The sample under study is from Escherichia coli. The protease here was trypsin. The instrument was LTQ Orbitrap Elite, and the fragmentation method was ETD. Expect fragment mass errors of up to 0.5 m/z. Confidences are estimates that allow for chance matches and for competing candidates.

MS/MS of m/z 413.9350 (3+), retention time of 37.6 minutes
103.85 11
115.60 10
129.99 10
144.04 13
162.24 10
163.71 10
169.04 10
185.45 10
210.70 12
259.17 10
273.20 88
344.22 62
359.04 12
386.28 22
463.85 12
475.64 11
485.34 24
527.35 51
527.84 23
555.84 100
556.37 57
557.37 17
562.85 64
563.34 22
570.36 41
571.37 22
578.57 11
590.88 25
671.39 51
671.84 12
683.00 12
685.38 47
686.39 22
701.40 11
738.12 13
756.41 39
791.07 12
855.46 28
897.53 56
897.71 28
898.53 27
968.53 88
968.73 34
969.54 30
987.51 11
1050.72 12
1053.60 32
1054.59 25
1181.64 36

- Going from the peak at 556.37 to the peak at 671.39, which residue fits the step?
  The step is 115.02; aspartate (D) has residue mass 115.03 and matches it.

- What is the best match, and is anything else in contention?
    VRLVADLIRGK: very high, 99%

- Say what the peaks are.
  - c2, 273.20
- z3, 344.22
- c3, 386.28
- c4, 485.34
- c9^2+, 527.35
- c10^2+, 555.84
- c5, 556.37
- z10^2+, 562.85
- z5, 570.36
- c6, 671.39
- z6, 685.38
- z7, 756.41
- z8, 855.46
- c8, 897.53
- z9, 968.53
- c9, 1053.60